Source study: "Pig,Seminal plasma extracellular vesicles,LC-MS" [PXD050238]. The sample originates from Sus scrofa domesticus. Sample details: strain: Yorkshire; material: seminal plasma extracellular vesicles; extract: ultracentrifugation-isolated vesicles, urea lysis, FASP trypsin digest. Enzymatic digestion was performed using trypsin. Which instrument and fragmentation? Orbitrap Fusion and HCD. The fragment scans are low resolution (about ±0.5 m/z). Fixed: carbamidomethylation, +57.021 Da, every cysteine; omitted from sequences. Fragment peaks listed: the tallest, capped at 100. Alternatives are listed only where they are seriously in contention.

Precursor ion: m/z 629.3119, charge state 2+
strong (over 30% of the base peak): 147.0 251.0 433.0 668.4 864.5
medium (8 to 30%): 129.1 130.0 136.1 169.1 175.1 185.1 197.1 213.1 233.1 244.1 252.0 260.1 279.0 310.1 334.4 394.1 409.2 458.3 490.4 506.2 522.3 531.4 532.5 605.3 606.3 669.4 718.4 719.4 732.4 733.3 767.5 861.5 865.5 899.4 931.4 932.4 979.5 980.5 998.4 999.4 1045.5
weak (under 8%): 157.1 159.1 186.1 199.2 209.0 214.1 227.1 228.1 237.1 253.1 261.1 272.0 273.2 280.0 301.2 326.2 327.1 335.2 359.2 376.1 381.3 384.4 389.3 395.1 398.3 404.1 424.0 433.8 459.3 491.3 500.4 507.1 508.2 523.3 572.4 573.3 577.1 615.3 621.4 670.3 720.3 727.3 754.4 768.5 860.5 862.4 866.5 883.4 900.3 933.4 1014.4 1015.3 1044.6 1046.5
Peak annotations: 251.0 -> a2; 147.0 -> y1; 668.4 -> y6; 433.0 -> y8^2; 864.5 -> y8; 279.0 -> b2; 129.1 -> y1-H2O; 531.4 -> y5; 136.1 -> immonium Y; 899.4 -> b8; 394.1 -> b3; 998.4 -> b9; 490.4 -> y9^2; 979.5 -> y9; 260.1 -> y2; 767.5 -> y7; 532.5 -> y5+i; 999.4 -> b9+i; 359.2 -> y3; 900.3 -> b8+i; 768.5 -> y7+i; 727.3 -> b6; 376.1 -> b3-H2O; 395.1 -> b3+i
Candidate: DYDPVHGDVIK
How sure: 99%
Elemental formula: C56H84N14O19
Theoretical neutral mass: 1256.6037 Da
Share of listed intensity explained: 41%
Bond coverage: 8 of 10
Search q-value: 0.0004
Observed mass: 1256.609 Da